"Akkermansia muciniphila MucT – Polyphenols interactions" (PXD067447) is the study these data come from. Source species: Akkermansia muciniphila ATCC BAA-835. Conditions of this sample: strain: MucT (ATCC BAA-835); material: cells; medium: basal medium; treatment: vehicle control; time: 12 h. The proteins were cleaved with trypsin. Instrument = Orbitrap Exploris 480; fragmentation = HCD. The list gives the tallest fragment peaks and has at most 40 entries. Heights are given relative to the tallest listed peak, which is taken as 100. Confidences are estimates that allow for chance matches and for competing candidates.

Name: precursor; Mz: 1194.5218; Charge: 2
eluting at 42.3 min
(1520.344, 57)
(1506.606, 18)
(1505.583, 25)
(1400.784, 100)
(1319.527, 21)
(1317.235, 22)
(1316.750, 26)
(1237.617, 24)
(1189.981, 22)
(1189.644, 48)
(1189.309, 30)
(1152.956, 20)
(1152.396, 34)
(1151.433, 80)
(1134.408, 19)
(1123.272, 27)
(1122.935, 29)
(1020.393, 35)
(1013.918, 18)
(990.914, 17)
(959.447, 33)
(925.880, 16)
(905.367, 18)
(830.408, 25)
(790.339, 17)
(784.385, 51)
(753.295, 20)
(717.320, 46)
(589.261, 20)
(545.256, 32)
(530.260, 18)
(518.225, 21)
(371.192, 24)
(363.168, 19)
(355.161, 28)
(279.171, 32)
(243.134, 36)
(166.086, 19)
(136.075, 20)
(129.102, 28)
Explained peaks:
mz,ion
166.086,y(1) +F
279.171,y(2) +L
1237.617,y(11)
530.260,b(5)
790.339,b(7) +ME
905.367,b(8) +D
1020.393,b(9) +D
1151.433,b(10) +M
1319.527,b(12) +PA
1505.583,b(14) +GE
753.295,b(14) 2+
990.914,b(18) 2+
1134.408,b(10)-NH3
355.161,internal-PAGE
363.168,internal-YAQ
371.192,internal-QLE
518.225,internal-PAGEY
589.261,internal-PAGEYA
136.075,Imm-Y
Suggested sequence: AKNTDMEDDMPAGEYAQLELF
Match probability: 0.99
Precursor mass error: -0.3 ppm
Source protein: DNA mismatch repair protein MutS (mutS, B2UMX9)
Taxon: Akkermansia muciniphila
Measured neutral mass: 2387.029 Da
Residues whose order the peaks leave open: A1-D5, M6-E7, P11-A12, G13-E14, Y15-L18